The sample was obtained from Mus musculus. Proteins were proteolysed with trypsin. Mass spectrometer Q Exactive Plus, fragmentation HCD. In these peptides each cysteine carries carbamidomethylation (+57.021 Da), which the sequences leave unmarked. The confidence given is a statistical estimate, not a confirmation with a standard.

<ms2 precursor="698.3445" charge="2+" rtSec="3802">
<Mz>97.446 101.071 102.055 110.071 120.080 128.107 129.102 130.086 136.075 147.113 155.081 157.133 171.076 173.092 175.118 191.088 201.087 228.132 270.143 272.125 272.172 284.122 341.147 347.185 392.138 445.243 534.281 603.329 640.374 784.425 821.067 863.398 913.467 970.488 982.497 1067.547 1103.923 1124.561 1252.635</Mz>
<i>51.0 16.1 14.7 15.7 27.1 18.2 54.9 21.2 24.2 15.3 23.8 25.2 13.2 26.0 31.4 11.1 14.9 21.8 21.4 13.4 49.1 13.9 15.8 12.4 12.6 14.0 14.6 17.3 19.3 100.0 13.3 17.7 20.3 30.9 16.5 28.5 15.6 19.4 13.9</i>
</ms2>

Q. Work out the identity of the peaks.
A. 102.055: imm. E; 175.118: y1+; 272.125: b3+; 272.172: y2+; 284.122: internal PGE; 341.147: internal GPGE; 534.281: y11++; 640.374: y6+; 784.425: y8+; 913.467: y9+; 970.488: y10+; 1067.547: y11+; 1124.561: y12+

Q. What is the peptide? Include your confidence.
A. GDVGPGESGGPLTPR [near certain, 99%]

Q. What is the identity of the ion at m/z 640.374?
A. Ion y6+ is the peak at m/z 640.374: the last 6 residues (GPLTPR), charge 1+.